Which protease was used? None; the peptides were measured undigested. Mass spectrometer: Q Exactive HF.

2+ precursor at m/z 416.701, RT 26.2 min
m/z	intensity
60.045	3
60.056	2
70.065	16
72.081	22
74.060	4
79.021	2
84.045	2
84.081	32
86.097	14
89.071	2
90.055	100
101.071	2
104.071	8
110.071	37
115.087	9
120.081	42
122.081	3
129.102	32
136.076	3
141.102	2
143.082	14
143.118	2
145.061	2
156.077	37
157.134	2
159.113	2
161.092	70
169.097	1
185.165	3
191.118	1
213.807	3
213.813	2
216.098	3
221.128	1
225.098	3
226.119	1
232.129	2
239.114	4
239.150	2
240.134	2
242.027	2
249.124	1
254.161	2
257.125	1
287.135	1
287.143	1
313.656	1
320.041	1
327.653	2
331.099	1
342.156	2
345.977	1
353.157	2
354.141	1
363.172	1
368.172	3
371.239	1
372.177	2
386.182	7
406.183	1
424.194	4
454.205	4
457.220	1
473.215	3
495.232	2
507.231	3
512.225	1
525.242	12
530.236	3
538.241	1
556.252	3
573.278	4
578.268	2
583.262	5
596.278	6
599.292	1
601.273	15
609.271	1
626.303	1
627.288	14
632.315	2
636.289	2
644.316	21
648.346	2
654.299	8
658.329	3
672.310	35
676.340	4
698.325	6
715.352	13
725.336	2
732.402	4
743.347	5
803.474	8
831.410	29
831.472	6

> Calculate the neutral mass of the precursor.
Mass (neutral) 831.387 Da, computed as (m/z − 1.00728) × 2.

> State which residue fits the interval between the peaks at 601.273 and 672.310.
Taking the difference yields 71.037, in agreement with alanine (A), residue mass 71.037.

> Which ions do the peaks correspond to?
[(90.055, "y1"), (161.092, "y2"), (232.129, "y3"), (249.124, "b2"), (386.182, "b3"), (473.215, "b4"), (530.236, "b5"), (601.273, "b6"), (672.310, "b7"), (743.347, "b8"), (372.177, "b8 2+"), (143.082, "y2-H2O"), (368.172, "b3-H2O"), (512.225, "b5-H2O"), (583.262, "b6-H2O"), (654.299, "b7-H2O"), (327.653, "b7-H2O 2+"), (725.336, "b8-H2O"), (363.172, "b8-H2O 2+"), (221.128, "a2"), (573.278, "a6"), (644.316, "a7"), (715.352, "a8"), (145.061, "internal SG"), (216.098, "internal SGA"), (225.098, "internal HS"), (239.114, "internal TH"), (287.135, "internal SGAA"), (353.157, "internal HSGA"), (60.045, "imm. S"), (74.060, "imm. T"), (110.071, "imm. H"), (120.081, "imm. F")]

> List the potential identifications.
FTHSGAAAA
Confidence: confident

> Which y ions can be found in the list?
y1, y2 and y3.

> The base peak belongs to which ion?
Peak at m/z 90.055, assigned y1: the last residue (A), charge 1+.

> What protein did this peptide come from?
Zinc finger RNA-binding protein (ZFR, Q96KR1, Homo sapiens), residues 31 to 39.